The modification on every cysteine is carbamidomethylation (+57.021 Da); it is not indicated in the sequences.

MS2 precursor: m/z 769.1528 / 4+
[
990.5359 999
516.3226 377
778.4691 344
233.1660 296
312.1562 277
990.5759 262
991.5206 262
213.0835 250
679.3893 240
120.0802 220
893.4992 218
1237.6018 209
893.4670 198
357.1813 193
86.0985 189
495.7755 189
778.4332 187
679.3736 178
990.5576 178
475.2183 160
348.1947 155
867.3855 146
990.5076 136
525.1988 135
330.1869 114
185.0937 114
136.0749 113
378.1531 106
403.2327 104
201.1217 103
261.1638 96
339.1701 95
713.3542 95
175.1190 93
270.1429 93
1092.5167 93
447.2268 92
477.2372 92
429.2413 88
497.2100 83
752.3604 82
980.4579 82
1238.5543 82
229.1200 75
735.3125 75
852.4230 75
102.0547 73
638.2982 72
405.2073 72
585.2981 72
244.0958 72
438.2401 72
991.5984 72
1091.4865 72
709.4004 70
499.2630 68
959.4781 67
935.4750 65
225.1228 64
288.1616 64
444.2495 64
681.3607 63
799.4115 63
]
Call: LFSLSSVEQLDQVHGSNEIPDVYIVER
Probability: 90%
Monoisotopic mass: 3072.5404 Da
Intensity explained: 50%
Bond coverage: 10 of 26
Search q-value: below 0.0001
Protein: WD repeat domain phosphoinositide-interacting protein 1 (WIPI1, Q5MNZ9)
Position in protein: 39-65
Protein's organism: Homo sapiens
Precursor neutral mass: 3072.582 Da
Residues whose order the peaks leave open: L1-F2, L4-Q9, L10-I19, V25-E26
Peak annotations:
- imm L/I, 86.0985
- imm E, 102.0547
- imm F, 120.0802
- imm Y, 136.0749
- y1, 175.1190
- int VE, 229.1200
- a2, 233.1660
- int DQ, 244.0958
- b2, 261.1638
- int PDV, 312.1562
- b3-H2O, 330.1869
- int VEQ-H2O, 339.1701
- b3, 348.1947
- int VEQ, 357.1813
- y3, 403.2327
- y7-H2O^2+, 438.2401
- y8^2+, 495.7755
- y4, 516.3226
- y5, 679.3736
- y6, 778.4332
- y7, 893.4670
- y8, 990.5359
- b9, 991.5206

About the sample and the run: The material is from Homo sapiens. Peptides were generated by digestion with trypsin. Data acquired on TripleTOF 5600.